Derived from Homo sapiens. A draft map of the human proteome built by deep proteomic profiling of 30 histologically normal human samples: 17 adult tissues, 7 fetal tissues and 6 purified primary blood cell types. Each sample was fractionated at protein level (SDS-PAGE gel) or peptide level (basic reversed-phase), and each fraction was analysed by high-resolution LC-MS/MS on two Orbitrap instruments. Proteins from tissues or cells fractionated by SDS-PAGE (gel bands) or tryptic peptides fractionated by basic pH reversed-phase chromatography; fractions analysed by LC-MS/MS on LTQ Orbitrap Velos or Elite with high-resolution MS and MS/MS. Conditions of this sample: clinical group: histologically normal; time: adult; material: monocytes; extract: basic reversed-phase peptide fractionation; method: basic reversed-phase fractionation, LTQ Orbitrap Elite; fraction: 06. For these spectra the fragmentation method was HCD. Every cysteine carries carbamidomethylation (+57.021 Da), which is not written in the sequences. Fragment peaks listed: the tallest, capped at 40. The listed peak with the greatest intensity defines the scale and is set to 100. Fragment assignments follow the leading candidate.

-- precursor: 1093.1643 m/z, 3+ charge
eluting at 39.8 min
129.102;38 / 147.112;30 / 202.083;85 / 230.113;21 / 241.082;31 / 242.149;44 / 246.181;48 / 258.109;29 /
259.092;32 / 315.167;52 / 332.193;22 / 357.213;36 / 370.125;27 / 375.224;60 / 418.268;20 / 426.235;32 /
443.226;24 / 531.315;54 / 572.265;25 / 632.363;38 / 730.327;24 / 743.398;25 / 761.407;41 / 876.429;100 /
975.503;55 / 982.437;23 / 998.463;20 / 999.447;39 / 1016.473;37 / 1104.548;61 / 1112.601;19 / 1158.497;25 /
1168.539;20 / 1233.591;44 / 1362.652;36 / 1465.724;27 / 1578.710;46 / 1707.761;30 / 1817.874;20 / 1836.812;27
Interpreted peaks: 876.429 y8, 202.083 b2, 1104.548 y10, 375.224 y3, 975.503 y9, 531.315 y5, 315.167 b3, 246.181 y2, 1578.710 y14, 1233.591 y11, 242.149 internal-IQ, 761.407 y7, 999.447 b9-NH3, 632.363 y6, 129.102 y1-H2O, 1016.473 b9, 357.213 y3-H2O, 426.235 internal-PTVQ, 259.092 internal-EE, 241.082 internal-EE-H2O, 1707.761 y15, 147.112 y1, 258.109 internal-QE, 1836.812 y16, 743.398 y7-H2O, 572.265 b5, 443.226 b4, 230.113 internal-TQ, 998.463 b9-H2O
Rank 1: SNIQENTQTPTVQEESEEEEVDETGVEVK
ID confidence: 99%
PTMs: none | Chemical formula: C133H213N35O61 | Calculated mass: 3276.4641 Da | Precursor mass error: +2.1 ppm | Backbone bonds with an ion: 18 of 28 | Taxon: Homo sapiens | Observed mass: 3276.471 Da